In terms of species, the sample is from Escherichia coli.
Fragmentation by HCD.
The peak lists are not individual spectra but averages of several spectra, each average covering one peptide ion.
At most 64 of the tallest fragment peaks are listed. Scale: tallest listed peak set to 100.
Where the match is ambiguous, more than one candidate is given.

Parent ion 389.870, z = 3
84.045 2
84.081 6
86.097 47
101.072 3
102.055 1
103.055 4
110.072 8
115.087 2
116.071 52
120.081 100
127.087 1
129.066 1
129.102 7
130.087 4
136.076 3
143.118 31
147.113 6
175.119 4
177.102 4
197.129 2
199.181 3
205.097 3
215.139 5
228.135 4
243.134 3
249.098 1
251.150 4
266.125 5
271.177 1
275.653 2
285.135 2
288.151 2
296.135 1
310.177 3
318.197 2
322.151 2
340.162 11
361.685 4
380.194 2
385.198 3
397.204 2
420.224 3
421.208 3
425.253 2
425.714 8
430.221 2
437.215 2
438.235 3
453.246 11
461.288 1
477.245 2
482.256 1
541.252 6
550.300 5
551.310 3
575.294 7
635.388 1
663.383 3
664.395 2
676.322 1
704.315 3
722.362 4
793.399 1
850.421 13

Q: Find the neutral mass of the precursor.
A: Using (m/z − 1.00728) × 3, the mass is 1166.588 Da.

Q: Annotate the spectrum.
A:
* 147.11 = y1
* 310.18 = y2
* 438.24 = y3
* 575.29 = y4
* 288.15 = y4++
* 722.36 = y5
* 361.69 = y5++
* 793.40 = y6
* 397.20 = y6++
* 850.42 = y7
* 425.71 = y7++
* 482.26 = y8++
* 205.10 = b2
* 129.10 = y1-H2O
* 130.09 = y1-NH3
* 420.22 = y3-H2O
* 421.21 = y3-NH3
* 177.10 = a2
* 129.07 = internal GA
* 228.14 = internal GIG
* 266.13 = internal HQ
* 285.14 = internal FH
* 84.05 = imm Q-NH3
* 84.08 = imm K-NH3
* 86.10 = imm L/I
* 101.07 = imm Q
* 110.07 = imm H
* 120.08 = imm F
* 136.08 = imm Y

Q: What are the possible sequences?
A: FGIGAFHQYK
Probability correct: 0.99

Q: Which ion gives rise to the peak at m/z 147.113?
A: For m/z 147.113, the assignment is y1: the last residue (K), charge 1+.

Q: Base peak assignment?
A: m/z 120.081 is identified as imm F, representing the immonium ion of phenylalanine.